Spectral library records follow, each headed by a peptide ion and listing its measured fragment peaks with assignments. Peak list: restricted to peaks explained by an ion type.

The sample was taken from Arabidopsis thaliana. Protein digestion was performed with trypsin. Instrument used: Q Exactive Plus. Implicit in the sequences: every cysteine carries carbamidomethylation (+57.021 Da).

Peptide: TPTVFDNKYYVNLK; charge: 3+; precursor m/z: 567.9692
x 120.0804; height 68; label immonium F / x 129.1027; height 100; label y1-H2O / x 130.0865; height 29; label y1-NH3 / x 136.0757; height 98; label immonium Y / x 147.1122; height 53; label y1 / x 171.1118; height 69; label a2 / x 173.1274; height 63; label internal-TV-CO / x 181.0958; height 15; label b2-H2O / x 183.1121; height 18; label internal-TV-H2O / x 199.1084; height 50; label b2 /
x 200.1387; height 10; label internal-NL-CO / x 201.1225; height 37; label internal-TV / x 228.1347; height 9; label internal-NL / x 260.1964; height 22; label y2 / x 280.1633; height 15; label internal-PTV-H2O / x 282.1439; height 10; label b3-H2O / x 298.1762; height 7; label internal-PTV / x 299.1407; height 6; label internal-YY-CO / x 300.1542; height 6; label b3 / x 310.1750; height 8; label y5-NH3(2+) /
x 327.1316; height 8; label internal-YY / x 357.2132; height 11; label y3-NH3 / x 374.2379; height 22; label y3 / x 381.2126; height 9; label b4-H2O / x 399.2231; height 8; label b4 / x 473.3097; height 22; label y4 / x 521.2976; height 10; label y8(2+) / x 636.3773; height 46; label y5 / x 652.3445; height 17; label y10(2+) / x 661.3118; height 10; label b6 /
x 701.8668; height 11; label y11(2+) / x 752.4005; height 16; label y12(2+) / x 799.4241; height 43; label y6 / x 1303.6526; height 8; label y10
Match confidence: 99%